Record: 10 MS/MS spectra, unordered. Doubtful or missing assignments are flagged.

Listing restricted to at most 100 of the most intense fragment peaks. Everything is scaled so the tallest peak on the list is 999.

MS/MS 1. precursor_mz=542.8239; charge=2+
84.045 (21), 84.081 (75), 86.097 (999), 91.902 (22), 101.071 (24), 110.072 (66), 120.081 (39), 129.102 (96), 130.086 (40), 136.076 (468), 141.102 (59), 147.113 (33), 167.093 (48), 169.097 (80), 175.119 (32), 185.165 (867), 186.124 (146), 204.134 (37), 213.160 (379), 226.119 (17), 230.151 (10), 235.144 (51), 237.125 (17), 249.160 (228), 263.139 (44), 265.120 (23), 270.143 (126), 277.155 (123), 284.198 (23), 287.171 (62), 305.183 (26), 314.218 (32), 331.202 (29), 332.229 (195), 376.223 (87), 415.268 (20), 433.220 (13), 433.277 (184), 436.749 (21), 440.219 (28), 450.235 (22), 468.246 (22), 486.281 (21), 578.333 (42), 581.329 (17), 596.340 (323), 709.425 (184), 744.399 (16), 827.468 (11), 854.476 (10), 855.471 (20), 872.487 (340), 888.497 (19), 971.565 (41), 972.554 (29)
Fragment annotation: {"y1": 147.113, "y2": 332.229, "y3": 433.277, "y4": 596.340, "y5": 709.425, "y6": 872.487, "y6^2+": 436.749, "y7": 971.565, "y7^2+": 486.281, "b2": 213.160, "b3": 376.223, "y1-H2O": 129.102, "y1-NH3": 130.086, "y2-H2O": 314.218, "y3-H2O": 415.268, "y4-H2O": 578.333, "y6-H2O": 854.476, "a2": 185.165, "int VY-CO": 235.144, "int YT-CO": 237.125, "int YL-CO": 249.160, "int VY": 263.139, "int YT": 265.120, "int YL": 277.155, "int TK(cam)": 287.171, "int YLY": 440.219, "int YTK(cam)": 450.235, "K-NH3 immonium": 84.081, "L/I immonium": 86.097, "Y immonium": 136.076}
ID: IVYLYTK(cam)K
How sure: 0.75

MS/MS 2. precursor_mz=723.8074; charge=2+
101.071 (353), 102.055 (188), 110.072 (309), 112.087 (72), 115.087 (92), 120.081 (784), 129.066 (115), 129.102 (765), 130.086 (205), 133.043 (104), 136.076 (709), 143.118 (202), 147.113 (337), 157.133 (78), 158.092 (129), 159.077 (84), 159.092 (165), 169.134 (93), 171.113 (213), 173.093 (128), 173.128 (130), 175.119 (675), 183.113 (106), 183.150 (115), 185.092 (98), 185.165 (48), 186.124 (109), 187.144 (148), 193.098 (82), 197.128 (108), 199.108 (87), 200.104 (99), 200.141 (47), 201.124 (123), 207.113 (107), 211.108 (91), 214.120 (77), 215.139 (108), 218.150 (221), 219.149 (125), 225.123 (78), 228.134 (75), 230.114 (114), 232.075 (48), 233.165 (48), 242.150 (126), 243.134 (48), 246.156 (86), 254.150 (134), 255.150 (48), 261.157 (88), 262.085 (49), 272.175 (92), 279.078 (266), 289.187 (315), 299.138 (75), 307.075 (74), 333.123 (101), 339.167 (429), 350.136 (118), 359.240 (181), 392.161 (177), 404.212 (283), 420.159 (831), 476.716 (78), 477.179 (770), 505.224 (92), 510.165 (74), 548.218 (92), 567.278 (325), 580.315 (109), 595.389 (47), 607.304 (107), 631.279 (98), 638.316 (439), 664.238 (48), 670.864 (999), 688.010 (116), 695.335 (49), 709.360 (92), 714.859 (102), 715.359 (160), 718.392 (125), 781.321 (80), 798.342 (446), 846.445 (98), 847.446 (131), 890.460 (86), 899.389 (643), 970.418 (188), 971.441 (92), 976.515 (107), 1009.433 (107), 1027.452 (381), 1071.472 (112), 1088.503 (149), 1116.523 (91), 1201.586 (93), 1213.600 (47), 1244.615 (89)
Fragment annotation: {"y1": 147.113, "y2": 218.150, "y3": 289.187, "y4": 404.212, "y5": 567.278, "y6": 638.316, "y7": 798.342, "y8": 899.389, "y9": 970.418, "y10": 1027.452, "b2": 307.075, "b3": 420.159, "b4": 477.179, "b5": 548.218, "y1-H2O": 129.102, "y1-NH3": 130.086, "y2-H2O": 200.141, "y2-NH3": 201.124, "y7-NH3": 781.321, "y9-H2O^2+": 476.716, "y10-H2O": 1009.433, "y10-H2O^2+": 505.224, "a2": 279.078, "a3": 392.161, "int GAT": 230.114, "int LGA": 242.150, "int ATC(cam)": 333.123, "int AYD": 350.136, "int C(cam)AYD": 510.165, "C(cam) immonium": 133.043, "Y immonium": 136.076}
ID: C(pyrocam)YLGATC(cam)AYDAAK
How sure: 0.75

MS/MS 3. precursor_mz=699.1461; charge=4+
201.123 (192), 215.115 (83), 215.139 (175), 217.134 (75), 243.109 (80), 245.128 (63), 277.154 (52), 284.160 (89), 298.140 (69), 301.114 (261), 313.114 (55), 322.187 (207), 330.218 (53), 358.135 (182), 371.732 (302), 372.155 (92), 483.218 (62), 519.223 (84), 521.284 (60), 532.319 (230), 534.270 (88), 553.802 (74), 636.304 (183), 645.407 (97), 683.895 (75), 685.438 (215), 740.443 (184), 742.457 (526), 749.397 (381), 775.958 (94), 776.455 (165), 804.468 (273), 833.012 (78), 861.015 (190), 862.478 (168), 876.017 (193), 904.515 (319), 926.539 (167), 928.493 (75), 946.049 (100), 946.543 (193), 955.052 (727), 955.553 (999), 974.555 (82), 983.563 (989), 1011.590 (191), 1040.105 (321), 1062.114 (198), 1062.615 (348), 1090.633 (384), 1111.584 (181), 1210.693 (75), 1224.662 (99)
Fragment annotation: {"y4": 532.319, "y5": 645.407, "y6": 742.457, "y6^2+": 371.732, "y11": 1210.693, "y12^2+": 683.895, "y13^2+": 740.443, "y14^2+": 804.468, "y15^2+": 861.015, "y16^2+": 904.515, "y17^2+": 955.052, "y18^2+": 983.563, "y19^2+": 1040.105, "y20^2+": 1090.633, "b3": 301.114, "y17-H2O^2+": 946.049, "y17-NH3^2+": 946.543, "y18-H2O^2+": 974.555, "b5-H2O": 483.218, "int LS": 201.123, "int IT": 215.139, "y17^2+ isotope": 955.553}
ID: NADLSITLGTSLQIRPSGNLPLATK(cam)R
How sure: 0.70

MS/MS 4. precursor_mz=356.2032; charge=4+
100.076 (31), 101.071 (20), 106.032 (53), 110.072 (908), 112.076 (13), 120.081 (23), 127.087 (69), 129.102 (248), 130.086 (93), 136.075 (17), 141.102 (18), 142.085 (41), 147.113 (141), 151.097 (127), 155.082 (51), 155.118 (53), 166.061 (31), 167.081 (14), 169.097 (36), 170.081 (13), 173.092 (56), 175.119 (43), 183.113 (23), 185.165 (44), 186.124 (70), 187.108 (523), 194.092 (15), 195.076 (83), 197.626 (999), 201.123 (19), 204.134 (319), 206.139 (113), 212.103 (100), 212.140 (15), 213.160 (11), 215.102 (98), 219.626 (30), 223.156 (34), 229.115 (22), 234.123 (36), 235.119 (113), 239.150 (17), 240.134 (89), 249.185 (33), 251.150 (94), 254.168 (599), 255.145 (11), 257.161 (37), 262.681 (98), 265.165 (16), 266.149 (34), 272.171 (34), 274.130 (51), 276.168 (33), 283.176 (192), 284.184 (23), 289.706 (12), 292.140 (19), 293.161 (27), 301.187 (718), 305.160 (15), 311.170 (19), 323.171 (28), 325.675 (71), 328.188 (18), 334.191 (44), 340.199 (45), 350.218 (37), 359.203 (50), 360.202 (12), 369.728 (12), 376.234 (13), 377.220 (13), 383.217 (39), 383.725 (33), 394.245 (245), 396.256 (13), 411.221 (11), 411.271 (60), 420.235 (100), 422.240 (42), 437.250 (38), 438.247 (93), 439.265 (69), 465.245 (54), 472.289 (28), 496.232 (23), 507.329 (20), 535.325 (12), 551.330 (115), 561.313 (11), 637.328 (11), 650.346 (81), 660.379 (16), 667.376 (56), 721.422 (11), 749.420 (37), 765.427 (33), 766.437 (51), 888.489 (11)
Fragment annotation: {"y1": 147.113, "y2": 204.134, "y3": 301.187, "y3^2+": 151.097, "y4": 438.247, "y4^2+": 219.626, "y5": 551.330, "y5^2+": 276.168, "y7": 765.427, "y7^2+": 383.217, "b2": 257.161, "b9^2+": 561.313, "y1-H2O": 129.102, "y1-NH3": 130.086, "y2-H2O": 186.124, "y2-NH3": 187.108, "y3-H2O": 283.176, "y4-H2O": 420.235, "b2-H2O": 239.150, "b2-NH3": 240.134, "b2-H2O^2+": 120.081, "int HPG": 292.140, "int VID": 328.188, "int VLH": 350.218, "int DVLH": 465.245, "Q immonium": 101.071, "H immonium": 110.072}
ID: KQM(cam)VIDVLHPGK
How sure: 0.65

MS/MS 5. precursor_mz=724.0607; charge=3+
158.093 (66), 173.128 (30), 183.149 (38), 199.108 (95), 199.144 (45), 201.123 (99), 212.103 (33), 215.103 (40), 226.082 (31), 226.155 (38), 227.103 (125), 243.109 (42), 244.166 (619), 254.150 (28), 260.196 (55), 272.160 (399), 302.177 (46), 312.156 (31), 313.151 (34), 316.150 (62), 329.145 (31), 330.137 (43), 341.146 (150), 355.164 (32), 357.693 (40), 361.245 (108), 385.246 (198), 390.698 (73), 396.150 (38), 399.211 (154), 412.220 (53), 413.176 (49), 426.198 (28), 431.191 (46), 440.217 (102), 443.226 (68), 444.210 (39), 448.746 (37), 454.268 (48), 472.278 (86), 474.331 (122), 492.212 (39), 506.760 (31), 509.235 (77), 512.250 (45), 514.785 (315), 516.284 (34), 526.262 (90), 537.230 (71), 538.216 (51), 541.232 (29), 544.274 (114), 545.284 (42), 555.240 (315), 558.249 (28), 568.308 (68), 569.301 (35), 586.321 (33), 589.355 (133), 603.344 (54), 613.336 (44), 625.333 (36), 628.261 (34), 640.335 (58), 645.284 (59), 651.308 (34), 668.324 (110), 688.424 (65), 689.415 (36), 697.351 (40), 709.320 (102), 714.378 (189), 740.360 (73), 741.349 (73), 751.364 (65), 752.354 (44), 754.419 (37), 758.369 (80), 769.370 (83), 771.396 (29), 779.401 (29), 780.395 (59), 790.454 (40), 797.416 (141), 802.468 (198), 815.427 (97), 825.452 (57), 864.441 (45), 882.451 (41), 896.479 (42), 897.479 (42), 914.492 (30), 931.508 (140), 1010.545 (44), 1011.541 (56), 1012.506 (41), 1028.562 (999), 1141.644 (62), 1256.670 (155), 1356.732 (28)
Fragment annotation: {"y2": 260.196, "y3": 361.245, "y4": 474.331, "y5": 589.355, "y6": 688.424, "y7": 802.468, "y8": 931.508, "y9": 1028.562, "y9^2+": 514.785, "y10": 1141.644, "y11": 1256.670, "b2": 272.160, "b3": 385.246, "b4": 472.278, "b5": 586.321, "b6": 714.378, "b7": 815.427, "b8": 914.492, "y9-H2O": 1010.545, "y9-NH3": 1011.541, "b2-H2O": 254.150, "b4-H2O": 454.268, "b5-H2O": 568.308, "b5-NH3": 569.301, "b6-NH3": 697.351, "b7-H2O": 797.416, "b8-H2O": 896.479, "b8-NH3": 897.479, "b9-NH3": 1012.506, "a2": 244.166, "int LS-CO": 173.128, "int PE-CO": 199.108, "int LS": 201.123, "int VD": 215.103, "int PE": 227.103, "int NQ": 243.109, "int TVD": 316.150, "int NVD": 329.145, "int PEN": 341.146, "int SNQT": 431.191, "int PENV": 440.217, "int LSNQ": 443.226, "int QTVD": 444.210, "int PENVD": 555.240, "int PENVDI": 668.324}
ID: (cam)-TILSNQTVDIPENVDITLK
How sure: 0.70

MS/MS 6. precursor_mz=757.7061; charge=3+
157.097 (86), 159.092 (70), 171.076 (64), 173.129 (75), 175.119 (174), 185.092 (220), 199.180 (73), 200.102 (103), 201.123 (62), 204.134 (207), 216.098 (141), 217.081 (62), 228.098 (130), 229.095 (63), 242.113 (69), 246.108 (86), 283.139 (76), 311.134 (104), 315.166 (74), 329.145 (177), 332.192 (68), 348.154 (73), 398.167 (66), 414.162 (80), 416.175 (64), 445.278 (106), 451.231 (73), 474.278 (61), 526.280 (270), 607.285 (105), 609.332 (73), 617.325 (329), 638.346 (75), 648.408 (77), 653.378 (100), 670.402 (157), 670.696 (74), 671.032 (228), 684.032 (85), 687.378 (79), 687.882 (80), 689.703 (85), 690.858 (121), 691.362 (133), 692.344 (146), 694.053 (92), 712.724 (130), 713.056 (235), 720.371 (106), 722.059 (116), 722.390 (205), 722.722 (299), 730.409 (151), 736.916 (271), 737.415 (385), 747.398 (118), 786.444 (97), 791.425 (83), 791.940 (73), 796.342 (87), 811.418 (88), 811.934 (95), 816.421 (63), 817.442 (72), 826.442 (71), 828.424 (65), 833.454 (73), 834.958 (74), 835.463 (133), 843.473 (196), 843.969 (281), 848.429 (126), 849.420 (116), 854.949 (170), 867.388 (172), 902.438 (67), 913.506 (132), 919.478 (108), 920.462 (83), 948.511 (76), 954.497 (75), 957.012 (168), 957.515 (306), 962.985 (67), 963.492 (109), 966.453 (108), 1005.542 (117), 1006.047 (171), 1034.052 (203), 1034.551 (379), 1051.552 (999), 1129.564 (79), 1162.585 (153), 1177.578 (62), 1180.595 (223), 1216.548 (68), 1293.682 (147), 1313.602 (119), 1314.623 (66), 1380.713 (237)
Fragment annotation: none
ID: none found

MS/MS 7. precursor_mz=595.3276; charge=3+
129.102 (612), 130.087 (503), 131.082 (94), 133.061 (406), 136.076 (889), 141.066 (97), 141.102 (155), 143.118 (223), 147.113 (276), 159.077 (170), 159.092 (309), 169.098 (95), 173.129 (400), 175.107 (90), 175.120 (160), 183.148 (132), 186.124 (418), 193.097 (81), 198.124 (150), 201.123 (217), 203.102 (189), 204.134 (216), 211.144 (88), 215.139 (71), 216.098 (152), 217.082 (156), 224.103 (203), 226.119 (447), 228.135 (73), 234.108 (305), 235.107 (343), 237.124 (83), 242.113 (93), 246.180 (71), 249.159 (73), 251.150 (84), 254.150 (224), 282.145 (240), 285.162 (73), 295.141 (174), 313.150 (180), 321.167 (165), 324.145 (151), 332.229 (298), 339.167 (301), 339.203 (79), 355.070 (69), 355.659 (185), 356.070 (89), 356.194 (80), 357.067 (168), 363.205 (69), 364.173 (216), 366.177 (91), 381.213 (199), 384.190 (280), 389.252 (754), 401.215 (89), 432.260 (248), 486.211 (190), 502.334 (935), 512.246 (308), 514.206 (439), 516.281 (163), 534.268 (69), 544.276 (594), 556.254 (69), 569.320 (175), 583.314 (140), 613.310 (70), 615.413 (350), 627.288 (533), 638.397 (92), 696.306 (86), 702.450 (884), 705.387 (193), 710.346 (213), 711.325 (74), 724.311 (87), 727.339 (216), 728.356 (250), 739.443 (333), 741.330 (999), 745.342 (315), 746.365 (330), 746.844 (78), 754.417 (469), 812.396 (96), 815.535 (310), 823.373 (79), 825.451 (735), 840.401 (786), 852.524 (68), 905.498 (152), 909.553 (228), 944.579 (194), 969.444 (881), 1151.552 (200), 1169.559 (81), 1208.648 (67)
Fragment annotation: {"y1": 147.113, "y2": 332.229, "y3": 389.252, "y4": 502.334, "y6": 702.450, "y7": 815.535, "y8": 944.579, "b4": 514.206, "b5": 627.288, "b6": 741.330, "b7": 840.401, "b8": 969.444, "b10": 1169.559, "y1-H2O": 129.102, "y1-NH3": 130.087, "b6-NH3": 724.311, "b7-NH3": 823.373, "b10-H2O": 1151.552, "a2": 235.107, "a4": 486.211}
ID: DFNHINVELSLLGK(cam)K
How sure: 0.75

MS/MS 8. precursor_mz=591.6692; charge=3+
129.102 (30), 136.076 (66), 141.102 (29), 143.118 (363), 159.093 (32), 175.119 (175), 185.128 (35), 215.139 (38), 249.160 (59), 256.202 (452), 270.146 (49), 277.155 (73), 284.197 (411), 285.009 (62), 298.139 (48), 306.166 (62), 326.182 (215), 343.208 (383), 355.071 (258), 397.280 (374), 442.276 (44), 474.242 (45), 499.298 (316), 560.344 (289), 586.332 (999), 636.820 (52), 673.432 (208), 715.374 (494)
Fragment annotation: {"y1": 175.119, "y3": 343.208, "y4": 442.276, "y5": 499.298, "y6": 586.332, "y7": 715.374, "b2": 284.197, "b3": 397.280, "b4": 560.344, "b5": 673.432, "y3-NH3": 326.182, "a1": 143.118, "a2": 256.202, "int LA": 185.128, "int IY-CO": 249.160, "int IY": 277.155, "Y immonium": 136.076}
ID: (cam)-LLIYLASNLESGVPAR
How sure: 0.75

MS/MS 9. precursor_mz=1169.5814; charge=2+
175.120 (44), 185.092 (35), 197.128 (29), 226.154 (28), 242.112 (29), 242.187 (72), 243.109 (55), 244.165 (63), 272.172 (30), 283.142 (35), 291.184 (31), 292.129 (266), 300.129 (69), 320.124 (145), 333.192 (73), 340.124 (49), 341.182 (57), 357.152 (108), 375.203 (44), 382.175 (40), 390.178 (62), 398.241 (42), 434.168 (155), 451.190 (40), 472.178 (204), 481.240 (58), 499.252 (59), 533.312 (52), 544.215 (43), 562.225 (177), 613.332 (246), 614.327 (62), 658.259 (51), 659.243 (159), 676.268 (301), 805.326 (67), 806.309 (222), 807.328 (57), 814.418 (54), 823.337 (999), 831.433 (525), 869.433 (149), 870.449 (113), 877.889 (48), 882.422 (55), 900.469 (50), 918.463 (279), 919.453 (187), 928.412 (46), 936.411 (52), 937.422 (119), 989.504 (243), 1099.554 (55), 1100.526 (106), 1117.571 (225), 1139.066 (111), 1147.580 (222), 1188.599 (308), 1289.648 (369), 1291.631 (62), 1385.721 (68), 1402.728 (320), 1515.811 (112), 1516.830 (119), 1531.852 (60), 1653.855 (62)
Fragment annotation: {"y2": 333.192, "y4": 533.312, "y7": 831.433, "y8": 918.463, "y9": 989.504, "y10": 1117.571, "y11": 1188.599, "y12": 1289.648, "y13": 1402.728, "y14": 1515.811, "b2": 320.124, "b3": 434.168, "b4": 562.225, "b5": 676.268, "b6": 823.337, "b7": 936.411, "y7-NH3": 814.418, "y8-H2O": 900.469, "y10-H2O": 1099.554, "y10-NH3": 1100.526, "y13-NH3": 1385.721, "b4-H2O": 544.215, "b5-H2O": 658.259, "b5-NH3": 659.243, "b6-H2O": 805.326, "b6-NH3": 806.309, "a2": 292.129, "int SP": 185.092, "int NQ": 243.109, "int NQN": 357.152, "int NFI": 375.203, "int FNQ": 390.178, "int PSNTV": 499.252}
ID: (cam)-DFNQNFILTAQASPSNTVWK
How sure: 0.60
Runners-up: D(cam)FNQNFILTAQASPSNTVWK (0.10)
The doubt is over which residue is modified.

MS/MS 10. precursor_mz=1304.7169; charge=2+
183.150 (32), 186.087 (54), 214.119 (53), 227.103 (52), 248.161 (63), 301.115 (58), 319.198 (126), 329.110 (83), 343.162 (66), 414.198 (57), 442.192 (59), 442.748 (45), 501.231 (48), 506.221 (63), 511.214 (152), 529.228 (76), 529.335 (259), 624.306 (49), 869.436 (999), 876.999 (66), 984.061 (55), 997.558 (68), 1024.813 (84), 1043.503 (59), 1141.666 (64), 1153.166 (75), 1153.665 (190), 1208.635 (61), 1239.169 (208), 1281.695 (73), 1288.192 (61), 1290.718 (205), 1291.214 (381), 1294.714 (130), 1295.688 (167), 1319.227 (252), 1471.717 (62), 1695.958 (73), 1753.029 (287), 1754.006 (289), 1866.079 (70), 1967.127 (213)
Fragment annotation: {"y2": 248.161, "y3": 319.198, "y5": 529.335, "y10": 997.558, "y11": 1153.665, "y16": 1695.958, "y17^2+": 876.999, "y18": 1866.079, "y19": 1967.127, "y19^2+": 984.061, "b2": 186.087, "b3": 301.115, "b4": 414.198, "b5": 529.228, "y24-NH3^2+": 1239.169, "b5-H2O": 511.214, "b6-H2O": 624.306, "a5": 501.231}
ID: NADLS(fo)ITLGTSLQIRPSGNLPLATK
How sure: 0.40
Runners-up: (fo)-NADLSITLGTSLQIRPSGNLPLATK (0.35)
The doubt is over which residue is modified.

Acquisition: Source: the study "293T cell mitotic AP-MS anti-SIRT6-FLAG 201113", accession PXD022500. Organism: Homo sapiens. Paclitaxel-arrested 293T cells lysed, anti-FLAG immunoprecipitation, SDS-PAGE, in-gel tryptic digestion; nano-LC C18 120 min gradient, Q Exactive HF-X DDA, ion trap CID MS/MS; Sequest HT/Proteome Discoverer and SAINT scoring. Experimental condition: strain: HEK293T; material: cells; treatment: paclitaxel (mitotic arrest); time: mitosis; medium: DMEM with 10% fetal bovine serum; extract: anti-FLAG immunoprecipitation, in-gel digest. Digest: trypsin. Dissociation method: HCD.